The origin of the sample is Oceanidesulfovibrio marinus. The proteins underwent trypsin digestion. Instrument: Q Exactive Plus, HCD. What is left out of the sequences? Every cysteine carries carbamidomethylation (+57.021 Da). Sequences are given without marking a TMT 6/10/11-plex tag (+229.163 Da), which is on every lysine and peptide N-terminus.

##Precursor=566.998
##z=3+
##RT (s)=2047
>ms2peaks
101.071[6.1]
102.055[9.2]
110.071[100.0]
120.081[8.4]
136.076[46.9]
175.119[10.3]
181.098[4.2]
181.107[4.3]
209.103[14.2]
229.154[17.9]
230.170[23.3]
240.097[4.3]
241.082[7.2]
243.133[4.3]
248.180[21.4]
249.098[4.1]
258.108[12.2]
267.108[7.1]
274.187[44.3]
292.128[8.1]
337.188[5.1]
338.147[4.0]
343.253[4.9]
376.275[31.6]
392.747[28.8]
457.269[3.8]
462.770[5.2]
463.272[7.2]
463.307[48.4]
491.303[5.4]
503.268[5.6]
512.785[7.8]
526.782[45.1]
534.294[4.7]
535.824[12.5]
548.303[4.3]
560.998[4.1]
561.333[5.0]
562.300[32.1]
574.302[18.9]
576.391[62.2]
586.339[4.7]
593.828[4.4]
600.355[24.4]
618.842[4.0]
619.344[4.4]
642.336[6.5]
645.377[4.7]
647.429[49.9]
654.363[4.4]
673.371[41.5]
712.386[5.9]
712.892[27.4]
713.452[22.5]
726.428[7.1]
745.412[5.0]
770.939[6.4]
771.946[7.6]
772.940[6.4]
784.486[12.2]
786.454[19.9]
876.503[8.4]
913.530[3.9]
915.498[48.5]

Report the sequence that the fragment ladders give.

Taking the precursor at m/z 566.998 with its charge of 3+, we get a neutral mass of 1697.972 Da.

The y-ion series, read from the C-terminus, with a start of 19.018 (water plus a proton):
y1 376.275: +357.257 = K(+229.16)
y2 463.307: +87.032 = S
y3 576.391: +113.084 = L/I
y4 647.429: +71.038 = A
y5 784.486: +137.057 = H
y6 913.530: +129.044 = E
Whole peptide (MH+) minus the last y ion: 785.45 = a gap of unknown composition

b ions in order from the N-terminus, measured from a proton (1.007):
b(n) 503.268: +502.261 = maybe C(+57.02) + L/I, or S + W, after taking off the terminal +229.16; order not shown
b(n) 574.302: +71.034 = A
b(n) 673.371: +99.069 = V
b(n) 786.454: +113.083 = L/I
b(n) 915.498: +129.044 = E

The steps fix [502.261]AVLEHALSK, where a mass stands for residues that they leave open. Mass does not tell L from I, so L stands for either.

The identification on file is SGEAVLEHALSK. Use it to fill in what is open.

(+229.16)-SGE weighs 502.259, for the gap of 502.261.
Calculated mass 1697.972 Da; observed 1697.972 Da.

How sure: secure
Ion assignments: 110.07 imm(H), 576.39 y3, 647.43 y4, 915.50 b7, 463.31 y2, 526.78 b8^2, 673.37 b5, 562.30 b9^2, 376.28 y1, 392.75 y5^2, 230.17 intact tag, 786.45 b6, 574.30 b4, 209.10 int HA, 784.49 y5, 258.11 int GEA, 102.06 imm(E), 267.11 int EH, 503.27 b3, 561.33 parent-18^3 M+1, 645.38 a5, 619.34 b10^2 M+1, 181.11 int HA-28, 243.13 int LE, 240.10 int GEA-18, 249.10 int EH-18, 561.00 parent-18^3, 338.15 int EHA, 618.84 b10^2, 913.53 y6, 457.27 y6^2